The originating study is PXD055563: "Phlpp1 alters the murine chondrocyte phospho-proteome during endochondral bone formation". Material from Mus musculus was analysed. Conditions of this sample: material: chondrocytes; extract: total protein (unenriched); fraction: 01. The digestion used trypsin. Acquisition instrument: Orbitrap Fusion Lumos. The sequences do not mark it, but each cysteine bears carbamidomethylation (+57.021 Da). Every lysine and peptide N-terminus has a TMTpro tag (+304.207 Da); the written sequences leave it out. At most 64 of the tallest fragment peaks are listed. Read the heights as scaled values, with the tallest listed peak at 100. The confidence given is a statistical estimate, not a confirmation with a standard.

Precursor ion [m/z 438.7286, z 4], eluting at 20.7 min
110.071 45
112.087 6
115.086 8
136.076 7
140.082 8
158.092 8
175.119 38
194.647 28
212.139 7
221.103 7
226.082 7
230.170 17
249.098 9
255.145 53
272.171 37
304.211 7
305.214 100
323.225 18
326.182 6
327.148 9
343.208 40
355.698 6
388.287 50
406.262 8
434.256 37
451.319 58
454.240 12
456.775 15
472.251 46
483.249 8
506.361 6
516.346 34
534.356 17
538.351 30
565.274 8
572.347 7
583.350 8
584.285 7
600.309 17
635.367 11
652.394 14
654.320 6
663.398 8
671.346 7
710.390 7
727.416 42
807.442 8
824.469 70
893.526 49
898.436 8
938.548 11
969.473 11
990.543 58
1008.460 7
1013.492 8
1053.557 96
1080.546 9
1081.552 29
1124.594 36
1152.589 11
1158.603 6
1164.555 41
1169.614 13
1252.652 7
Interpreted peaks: 110.071 imm. H, 112.087 imm. R-NH3, 158.092 y1-NH3, 175.119 y1, 255.145 y2-NH3, 272.171 y2, 305.214 tag ion, 326.182 y3-NH3, 343.208 y3, 355.698 b3-NH3 2+, 406.262 a1, 434.256 b1, 454.240 y4-H2O, 472.251 y4, 600.309 y5, 654.320 y6-NH3, 671.346 y6, 710.390 b3-NH3, 727.416 b3, 807.442 b4-NH3, 824.469 b4, 1008.460 y9-NH3, 1053.557 a6, 1081.552 b6, 1124.594 a7, 1152.589 b7, 1164.555 y10-NH3
Best match: EHRPPCAQEAPR 0.99
Modified residues: only the fixed ones | Chemical formula: C67[13C]7H119N23[15N]2O22S | Calculated mass: 1750.8858 Da | Precursor error: -0.3 ppm | Matched intensity: 58% | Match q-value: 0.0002 | Order not shown by the fragments: H2-R3, P5-C6